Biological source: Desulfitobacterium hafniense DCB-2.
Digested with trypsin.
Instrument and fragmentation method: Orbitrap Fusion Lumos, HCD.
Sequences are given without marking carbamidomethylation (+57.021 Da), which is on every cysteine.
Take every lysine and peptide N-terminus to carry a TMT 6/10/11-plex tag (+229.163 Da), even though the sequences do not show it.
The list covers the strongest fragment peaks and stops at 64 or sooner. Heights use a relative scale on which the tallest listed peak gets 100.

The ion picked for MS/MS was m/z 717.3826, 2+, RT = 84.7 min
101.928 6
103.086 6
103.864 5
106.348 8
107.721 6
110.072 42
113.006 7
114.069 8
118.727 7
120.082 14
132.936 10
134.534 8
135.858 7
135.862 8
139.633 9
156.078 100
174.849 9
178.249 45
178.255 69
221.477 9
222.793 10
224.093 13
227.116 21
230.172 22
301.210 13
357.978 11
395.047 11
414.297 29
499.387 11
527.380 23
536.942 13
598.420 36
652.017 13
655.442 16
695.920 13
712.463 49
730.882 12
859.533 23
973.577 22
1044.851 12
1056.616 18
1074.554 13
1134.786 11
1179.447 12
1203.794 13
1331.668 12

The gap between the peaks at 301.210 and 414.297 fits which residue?
The spacing comes out at 113.087. That corresponds to leucine or isoleucine (L/I), residue mass 113.084.

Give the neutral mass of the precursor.
Taking the proton mass 1.00728 off the m/z and then multiplying by 2 gives 1432.751 Da.

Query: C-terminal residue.
Residue: histidine (H).

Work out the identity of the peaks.
110.07: imm H, 120.08: imm F, 156.08: y(1), 227.12: y(2), 230.17: tag ion, 301.21: b(1), 414.30: b(2), 499.39: a(3), 527.38: b(3), 598.42: b(4), 655.44: b(5), 712.46: b(6), 859.53: b(7), 973.58: b(8), 1056.62: b(9)-CH4SO

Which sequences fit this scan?
ALLAGGFNM(ox)SAH, probability 99%

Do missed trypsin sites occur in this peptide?
Missed cleavages: none.